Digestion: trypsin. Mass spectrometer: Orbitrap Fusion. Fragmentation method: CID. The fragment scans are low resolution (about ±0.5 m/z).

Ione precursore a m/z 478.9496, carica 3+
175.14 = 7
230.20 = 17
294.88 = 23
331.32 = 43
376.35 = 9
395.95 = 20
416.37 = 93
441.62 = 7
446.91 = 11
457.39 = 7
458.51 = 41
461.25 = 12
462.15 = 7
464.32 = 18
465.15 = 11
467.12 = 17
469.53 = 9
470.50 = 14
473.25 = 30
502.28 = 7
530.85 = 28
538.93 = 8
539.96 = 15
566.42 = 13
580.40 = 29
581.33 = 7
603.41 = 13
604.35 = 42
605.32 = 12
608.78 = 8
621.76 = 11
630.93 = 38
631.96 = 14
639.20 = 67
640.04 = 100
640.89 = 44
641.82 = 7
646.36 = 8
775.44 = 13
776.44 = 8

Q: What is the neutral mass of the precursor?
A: 1433.827 Da, the result of (m/z minus 1.00728) times 3.

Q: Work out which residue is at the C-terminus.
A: The residue is arginine (R).

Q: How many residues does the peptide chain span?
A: 9 amino acid residues.

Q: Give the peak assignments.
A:
y1+	175.14
a1+	331.32
b3++	416.37
b4++	467.12
prec-H2O+++	473.25
b5++	502.28
b6++	530.85
y8++	538.93
b7++	580.40
y6+	604.35
y6+ 13C	605.32
b8++	630.93

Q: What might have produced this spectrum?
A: [TMT6plex]-EK[TMT6plex]DTAGVTR
Reliability: near certain
Next best: none found

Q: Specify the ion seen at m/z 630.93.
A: Ion: b8++. m/z: 630.93. Corresponds to the first 8 residues (EKDTAGVT), charge 2+.

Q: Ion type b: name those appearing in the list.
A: b3, b4, b5, b6, b7 and b8.

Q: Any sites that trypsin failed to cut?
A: Yes, 1; the enzyme did not cut after K2.